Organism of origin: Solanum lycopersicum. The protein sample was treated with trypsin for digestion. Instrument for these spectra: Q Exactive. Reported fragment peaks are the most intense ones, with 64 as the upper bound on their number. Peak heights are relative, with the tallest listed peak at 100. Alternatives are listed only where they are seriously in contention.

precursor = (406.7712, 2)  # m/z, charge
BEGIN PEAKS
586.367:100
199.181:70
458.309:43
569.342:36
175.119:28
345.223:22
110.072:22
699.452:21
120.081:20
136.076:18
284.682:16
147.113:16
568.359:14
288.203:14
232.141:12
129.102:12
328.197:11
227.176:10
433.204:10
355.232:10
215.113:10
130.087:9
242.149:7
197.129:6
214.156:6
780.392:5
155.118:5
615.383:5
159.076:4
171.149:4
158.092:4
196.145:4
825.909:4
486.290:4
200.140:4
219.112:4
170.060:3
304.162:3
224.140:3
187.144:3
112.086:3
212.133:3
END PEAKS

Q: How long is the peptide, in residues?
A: 7 residues long.

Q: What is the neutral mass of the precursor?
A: In daltons, 811.528, from (m/z − 1.00728) × 2.

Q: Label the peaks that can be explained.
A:
m/z 175.119: y1
m/z 232.141: y2
m/z 345.223: y3
m/z 458.309: y4
m/z 586.367: y5
m/z 699.452: y6
m/z 227.176: b2
m/z 355.232: b3
m/z 158.092: y1-NH3
m/z 215.113: y2-NH3
m/z 328.197: y3-NH3
m/z 569.342: y5-NH3
m/z 199.181: a2
m/z 214.156: int IQ-CO
m/z 242.149: int IQ
m/z 112.086: imm R-NH3

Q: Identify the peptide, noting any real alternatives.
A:
1) IIQILGR: 0.99

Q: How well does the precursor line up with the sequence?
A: A theoretical m/z of 406.7713 puts the error at -0.2 ppm.

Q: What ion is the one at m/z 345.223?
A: m/z 345.223: y3, the last 3 residues (LGR), charge 1+.

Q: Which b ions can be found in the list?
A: b2 and b3.

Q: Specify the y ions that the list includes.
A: y1, y2, y3, y4, y5 and y6.